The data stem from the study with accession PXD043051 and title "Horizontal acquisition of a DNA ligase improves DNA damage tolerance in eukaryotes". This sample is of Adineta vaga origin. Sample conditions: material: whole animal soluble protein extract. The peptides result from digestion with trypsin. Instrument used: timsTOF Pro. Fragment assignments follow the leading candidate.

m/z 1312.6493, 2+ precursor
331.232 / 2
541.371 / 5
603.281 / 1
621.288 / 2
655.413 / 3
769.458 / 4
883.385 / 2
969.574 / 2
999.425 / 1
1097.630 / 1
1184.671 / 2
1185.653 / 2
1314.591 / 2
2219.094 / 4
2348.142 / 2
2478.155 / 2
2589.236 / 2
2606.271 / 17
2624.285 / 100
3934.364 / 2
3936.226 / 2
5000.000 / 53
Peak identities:
ion	m/z
y3 +IAK	331.232
y5 +PL	541.371
y6 +N	655.413
y7 +N	769.458
y9 +SI	969.574
y10 +Q	1097.630
y11 +S	1184.671
y20	2219.094
y21 +E	2348.142
b5	621.288
b7 +FD	883.385
b22	2478.155
b5-H2O	603.281
parent	2624.285
Ranked matches:
- YIESQFDDTNNLSQSINNPLIAK (high)
Modified residues: none | Chemical formula: C114H178N30O41 | Intensity explained: 62% | Cleavages seen: 12 of 22 | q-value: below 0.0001 | Observed mass: 2623.284 Da | Order not shown by the fragments: Y1-I2, S4-Q5, F6-D7, D8-L12, S15-I16, P19-L20, I21-A22